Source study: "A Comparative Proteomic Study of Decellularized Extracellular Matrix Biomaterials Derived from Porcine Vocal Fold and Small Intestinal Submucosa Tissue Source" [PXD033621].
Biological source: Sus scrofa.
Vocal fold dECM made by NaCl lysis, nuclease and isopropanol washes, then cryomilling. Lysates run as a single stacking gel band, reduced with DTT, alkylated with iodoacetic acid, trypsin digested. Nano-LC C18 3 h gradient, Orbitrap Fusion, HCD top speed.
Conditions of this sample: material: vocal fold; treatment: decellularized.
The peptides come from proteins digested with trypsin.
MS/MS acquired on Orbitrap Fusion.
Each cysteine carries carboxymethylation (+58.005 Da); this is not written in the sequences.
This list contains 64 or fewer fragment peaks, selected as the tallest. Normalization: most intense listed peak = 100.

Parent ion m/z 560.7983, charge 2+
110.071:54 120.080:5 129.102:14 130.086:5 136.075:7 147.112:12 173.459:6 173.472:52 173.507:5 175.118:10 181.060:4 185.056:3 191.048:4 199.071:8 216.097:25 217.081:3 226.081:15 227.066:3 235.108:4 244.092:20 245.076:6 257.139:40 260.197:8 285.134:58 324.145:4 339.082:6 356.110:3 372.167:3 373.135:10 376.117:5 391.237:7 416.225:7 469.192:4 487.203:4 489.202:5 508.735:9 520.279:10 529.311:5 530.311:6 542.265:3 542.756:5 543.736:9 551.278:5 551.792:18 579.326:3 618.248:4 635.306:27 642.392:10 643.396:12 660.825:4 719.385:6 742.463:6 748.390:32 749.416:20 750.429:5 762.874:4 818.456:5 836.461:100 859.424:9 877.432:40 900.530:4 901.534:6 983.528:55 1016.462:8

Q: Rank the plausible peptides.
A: HFSGLQYLR
Probability correct: 99%
Next best: none close

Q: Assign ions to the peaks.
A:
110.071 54 imm(H)
120.080 5 imm(F)
129.102 14 ?
130.086 5 ?
136.075 7 imm(Y)
147.112 12 ?
173.459 6 ?
173.472 52 ?
173.507 5 ?
175.118 10 y1
181.060 4 ?
185.056 3 ?
191.048 4 ?
199.071 8 ?
216.097 25 ?
217.081 3 ?
226.081 15 ?
227.066 3 ?
235.108 4 int FS
244.092 20 ?
245.076 6 ?
257.139 40 a2
260.197 8 ?
285.134 58 b2
324.145 4 ?
339.082 6 ?
356.110 3 ?
372.167 3 b3
373.135 10 ?
376.117 5 ?
391.237 7 ?
416.225 7 ?
469.192 4 ?
487.203 4 ?
489.202 5 ?
508.735 9 ?
520.279 10 ?
529.311 5 ?
530.311 6 ?
542.265 3 b5
542.756 5 ?
543.736 9 ?
551.278 5 ?
551.792 18 prec-H2O++
579.326 3 y4
618.248 4 ?
635.306 27 ?
642.392 10 ?
643.396 12 ?
660.825 4 ?
719.385 6 ?
742.463 6 ?
748.390 32 ?
749.416 20 y6
750.429 5 ?
762.874 4 ?
818.456 5 y7-H2O
836.461 100 y7
859.424 9 ?
877.432 40 ?
900.530 4 ?
901.534 6 ?
983.528 55 y8
1016.462 8 ?
Probably mixed in: NEEIDEMIK/2 at m/z 560.76, with y1 (147.112) | b2 (244.092) | y2 (260.197) | b3 (373.135) | y3 (391.237) | y4 (520.279) | y5 (635.306) | y6 (748.390) | y7 (877.432)